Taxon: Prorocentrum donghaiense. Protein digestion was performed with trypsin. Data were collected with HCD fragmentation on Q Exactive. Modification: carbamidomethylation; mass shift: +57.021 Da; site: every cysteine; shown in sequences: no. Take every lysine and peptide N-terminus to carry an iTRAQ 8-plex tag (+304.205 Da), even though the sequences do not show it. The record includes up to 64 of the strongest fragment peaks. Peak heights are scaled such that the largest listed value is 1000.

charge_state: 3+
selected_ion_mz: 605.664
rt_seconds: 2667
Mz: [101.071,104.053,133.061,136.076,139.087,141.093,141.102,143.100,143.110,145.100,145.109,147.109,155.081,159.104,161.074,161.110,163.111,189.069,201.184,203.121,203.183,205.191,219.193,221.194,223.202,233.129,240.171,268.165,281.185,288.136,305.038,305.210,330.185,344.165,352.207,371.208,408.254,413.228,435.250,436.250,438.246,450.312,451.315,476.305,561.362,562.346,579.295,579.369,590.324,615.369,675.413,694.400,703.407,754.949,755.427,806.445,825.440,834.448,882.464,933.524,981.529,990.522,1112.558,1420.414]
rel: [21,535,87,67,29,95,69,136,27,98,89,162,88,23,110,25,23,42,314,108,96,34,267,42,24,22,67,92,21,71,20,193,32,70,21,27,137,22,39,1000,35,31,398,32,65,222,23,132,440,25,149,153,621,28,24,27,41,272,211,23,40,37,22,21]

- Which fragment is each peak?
  451.315 y1, 579.369 y2, 694.400 y3, 825.440 y4, 413.228 y4²⁺, 882.464 y5, 981.529 y6, 1112.558 y7, 436.250 b1, 590.324 b3, 703.407 b4, 834.448 b5, 933.524 b6, 561.362 y2-H2O, 562.346 y2-NH3, 408.254 a1, 675.413 a4, 155.081 internal-PG, 161.074 internal-GM-CO, 189.069 internal-GM, 268.165 internal-PGI, 288.136 internal-MVG, 101.071 imm(Q), 104.053 imm(M), 305.210 tag ion

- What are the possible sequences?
  MPGIMVGMDQK (99%)

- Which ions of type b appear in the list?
  b1, b3, b4, b5 and b6.

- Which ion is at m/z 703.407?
  m/z 703.407 is assigned as b4, that is, the first 4 residues (MPGI), charge 1+.

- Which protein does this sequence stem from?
  Actin (Act1, A9XSU5, Prorocentrum micans), residues 15 to 25; number of other genes with the same peptide: 8.

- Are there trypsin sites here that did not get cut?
  Zero missed sites.